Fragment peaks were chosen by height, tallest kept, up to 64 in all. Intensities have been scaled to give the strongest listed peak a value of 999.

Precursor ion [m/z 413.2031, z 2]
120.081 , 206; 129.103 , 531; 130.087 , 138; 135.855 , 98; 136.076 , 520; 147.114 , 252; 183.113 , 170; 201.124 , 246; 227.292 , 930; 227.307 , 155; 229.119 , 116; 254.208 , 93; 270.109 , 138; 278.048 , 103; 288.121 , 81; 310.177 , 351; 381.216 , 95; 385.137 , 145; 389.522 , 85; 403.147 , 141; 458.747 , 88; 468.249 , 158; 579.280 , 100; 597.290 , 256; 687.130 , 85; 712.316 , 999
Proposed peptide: LDESAYK
Match confidence: 99%
Modified residues: none; Elemental formula: C36H56N8O14; Matched intensity: 66%; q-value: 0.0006
Fragment ions: {"y1-H2O+": 129.103, "y1-NH3+": 130.087, "immonium Y": 136.076, "y1+": 147.114, "a2+": 201.124, "b2+": 229.119, "ESA-H2O internal": 270.109, "ESA internal": 288.121, "y2+": 310.177, "y3+": 381.216, "DESA internal": 403.147, "y4+": 468.249, "y5-H2O+": 579.280, "y5+": 597.290, "y6+": 712.316}

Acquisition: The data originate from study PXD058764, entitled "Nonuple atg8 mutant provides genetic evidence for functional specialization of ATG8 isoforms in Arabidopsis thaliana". The sample comes from Arabidopsis thaliana. The sample: strain: Col-0; material: seedlings, 7-day-old; extract: streptavidin pull-down of biotinylated proteins, on-bead trypsin digest. Proteins were subjected to digestion with trypsin. How were the spectra acquired? On Orbitrap Exploris 480, using HCD.